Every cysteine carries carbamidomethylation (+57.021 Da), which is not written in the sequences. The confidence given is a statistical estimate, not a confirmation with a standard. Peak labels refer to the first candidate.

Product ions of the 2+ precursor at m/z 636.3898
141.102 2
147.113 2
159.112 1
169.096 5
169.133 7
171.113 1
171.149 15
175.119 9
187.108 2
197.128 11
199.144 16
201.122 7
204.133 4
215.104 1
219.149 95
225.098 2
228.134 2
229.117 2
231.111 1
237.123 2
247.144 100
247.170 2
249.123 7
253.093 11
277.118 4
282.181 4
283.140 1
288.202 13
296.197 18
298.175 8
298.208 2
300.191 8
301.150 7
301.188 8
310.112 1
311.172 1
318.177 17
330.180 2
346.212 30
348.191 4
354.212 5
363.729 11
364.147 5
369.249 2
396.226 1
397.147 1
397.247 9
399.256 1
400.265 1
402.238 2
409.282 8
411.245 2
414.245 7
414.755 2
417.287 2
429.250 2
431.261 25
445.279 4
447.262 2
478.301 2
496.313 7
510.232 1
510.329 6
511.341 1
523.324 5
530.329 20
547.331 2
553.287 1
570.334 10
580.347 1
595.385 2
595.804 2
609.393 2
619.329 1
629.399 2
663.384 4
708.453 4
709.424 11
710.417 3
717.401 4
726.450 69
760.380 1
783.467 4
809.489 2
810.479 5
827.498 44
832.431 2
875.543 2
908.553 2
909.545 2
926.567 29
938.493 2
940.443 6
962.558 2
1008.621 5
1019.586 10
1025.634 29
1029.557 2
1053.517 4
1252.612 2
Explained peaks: {"247.144": "b2", "219.149": "a2", "726.450": "y7", "827.498": "y8", "346.212": "b3", "926.567": "y9", "1025.634": "y10", "431.261": "y4", "530.329": "y5", "296.197": "PVV internal", "318.177": "y3", "199.144": "VV internal", "171.149": "VV-CO internal", "197.128": "PV internal", "709.424": "y7-NH3", "363.729": "y7++", "397.247": "VVTP internal", "409.282": "PVVL internal", "300.191": "VVT internal", "298.175": "VTP internal", "169.133": "PV-CO internal", "201.122": "VT internal", "301.150": "y3-NH3", "810.479": "y8-NH3", "523.324": "PVVLN internal", "204.133": "y2", "445.279": "b4", "282.181": "VVT-H2O internal", "147.113": "y1", "629.399": "y6", "809.489": "y8-H2O", "417.287": "a4", "187.108": "y2-NH3", "909.545": "y9-NH3", "228.134": "LN internal", "908.553": "y9-H2O", "580.347": "PVVLNG internal", "399.256": "VVVT internal"}
Peptide: FVVVTPVVLNGK
Assignment confidence: high
Elemental formula: C61H102N14O15
Precursor mass error: +0.1 ppm
Matched intensity: 75%
Backbone bonds with an ion: 10 of 11
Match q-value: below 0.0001
Species: Bdellovibrio bacteriovorus
Neutral mass: 1270.765 Da

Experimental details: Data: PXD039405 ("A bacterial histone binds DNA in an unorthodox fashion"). The sample: organism: Bdellovibrio bacteriovorus; material: cells; extract: whole cell extract; method: Q Exactive, HCD, 120 min gradient. The protease used was trypsin. Fragmentation used: HCD.